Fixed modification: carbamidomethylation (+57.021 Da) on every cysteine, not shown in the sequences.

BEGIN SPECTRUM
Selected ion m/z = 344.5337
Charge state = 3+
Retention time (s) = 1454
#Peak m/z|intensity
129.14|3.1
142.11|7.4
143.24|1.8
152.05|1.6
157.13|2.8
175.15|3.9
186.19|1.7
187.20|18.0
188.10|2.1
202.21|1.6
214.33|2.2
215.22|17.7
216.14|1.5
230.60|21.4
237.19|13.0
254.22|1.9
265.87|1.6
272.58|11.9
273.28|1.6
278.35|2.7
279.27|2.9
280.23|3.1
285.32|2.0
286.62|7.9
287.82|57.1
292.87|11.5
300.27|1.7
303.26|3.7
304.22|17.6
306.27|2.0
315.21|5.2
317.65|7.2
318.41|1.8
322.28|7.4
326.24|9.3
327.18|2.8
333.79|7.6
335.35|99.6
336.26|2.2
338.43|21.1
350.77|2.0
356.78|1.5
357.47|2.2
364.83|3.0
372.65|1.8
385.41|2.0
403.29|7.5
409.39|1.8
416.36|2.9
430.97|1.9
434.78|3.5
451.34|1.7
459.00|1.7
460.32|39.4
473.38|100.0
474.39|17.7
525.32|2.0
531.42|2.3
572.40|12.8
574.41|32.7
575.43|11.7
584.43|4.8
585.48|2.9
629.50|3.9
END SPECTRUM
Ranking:
1. KISSGVGVER, probability 99%
Explained intensity: 39%
Bonds covered: 6 of 9
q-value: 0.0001
Protein's organism: Staphylococcus aureus
Precursor neutral mass: 1030.579 Da
What each peak is:
ion	m/z
y1-H2O	157.13
y1	175.15
a2	214.33
y4++	230.60
b5++	237.19
y5++	280.23
y2	304.22
b7++	315.21
b8++	364.83
y3	403.29
b4	416.36
y4	460.32
b5	473.38
b5 M+1	474.39
b6	572.40
b7	629.50

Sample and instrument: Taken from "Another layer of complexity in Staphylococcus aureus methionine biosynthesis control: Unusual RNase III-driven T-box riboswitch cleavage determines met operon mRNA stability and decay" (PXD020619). Organism of origin: Staphylococcus aureus subsp. aureus str. Newman. Proteolysis: trypsin. Peptides were fragmented with CID. Fragments were measured at unit resolution, so match them within 0.5 m/z.